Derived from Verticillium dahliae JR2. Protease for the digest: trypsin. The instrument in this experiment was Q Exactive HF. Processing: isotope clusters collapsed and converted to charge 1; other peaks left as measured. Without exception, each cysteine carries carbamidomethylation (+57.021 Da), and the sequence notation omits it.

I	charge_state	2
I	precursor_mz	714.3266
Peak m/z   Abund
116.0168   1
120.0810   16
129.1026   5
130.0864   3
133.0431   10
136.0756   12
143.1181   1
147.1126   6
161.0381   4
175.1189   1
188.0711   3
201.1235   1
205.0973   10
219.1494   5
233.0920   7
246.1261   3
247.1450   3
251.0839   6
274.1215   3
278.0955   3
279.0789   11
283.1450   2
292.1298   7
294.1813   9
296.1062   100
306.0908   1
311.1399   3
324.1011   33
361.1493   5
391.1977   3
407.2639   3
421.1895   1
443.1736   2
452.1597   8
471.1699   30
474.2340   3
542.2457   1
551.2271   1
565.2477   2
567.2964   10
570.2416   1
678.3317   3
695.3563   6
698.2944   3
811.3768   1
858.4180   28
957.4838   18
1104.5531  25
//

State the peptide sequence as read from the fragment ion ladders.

Charge 2+ and m/z 714.3266 put the neutral mass of the precursor at 1426.639 Da.

y ladder, read from the C-terminal end, beginning with water plus a proton (19.018):
y1 147.1126: +128.0948 = K
y2 294.1813: +147.0687 = F
y3 407.2639: +113.0826 = L/I
y4 567.2964: +160.0325 = C(+57.02)
y5 695.3563: +128.0599 = Q
y6 858.4180: +163.0617 = Y
y7 957.4838: +99.0658 = V
y8 1104.5531: +147.0693 = F
Subtract the last y ion from the whole peptide (MH+): 323.09 = tentatively C(+57.02) + Y, order unknown

b ladder from the N-terminus, baseline proton = 1.007:
b2 324.1011: +323.0938 = tentatively C(+57.02) + Y, order unknown
b3 471.1699: +147.0688 = F
b4 570.2416: +99.0717 = V

Combined: [gap 323.0938]FVYQCLFK. These steps give only the mass of each gap. Read L as L or I.

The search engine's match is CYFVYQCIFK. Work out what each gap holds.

323.0938 = C(+57.02)Y (calculated 323.094)
The peptide's calculated mass is 1426.641 Da.

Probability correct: 99%
Matched peaks: 120.0810 immonium F; 129.1026 y1-H2O; 130.0864 y1-NH3; 133.0431 a1; 136.0756 immonium Y; 147.1126 y1; 219.1494 int FV-CO; 246.1261 int CI-CO; 247.1450 int FV; 274.1215 int CI; 283.1450 int YF-CO; 292.1298 int YQ; 294.1813 y2; 296.1062 a2; 306.0908 b2-H2O; 311.1399 int YF; 324.1011 b2; 391.1977 int VYQ; 407.2639 y3; 421.1895 int CIF; 443.1736 a3; 452.1597 int YQC; 471.1699 b3; 542.2457 a4; 551.2271 int VYQC; 565.2477 int YQCI; 567.2964 y4; 570.2416 b4; 678.3317 y5-NH3; 695.3563 y5; 858.4180 y6; 957.4838 y7; 1104.5531 y8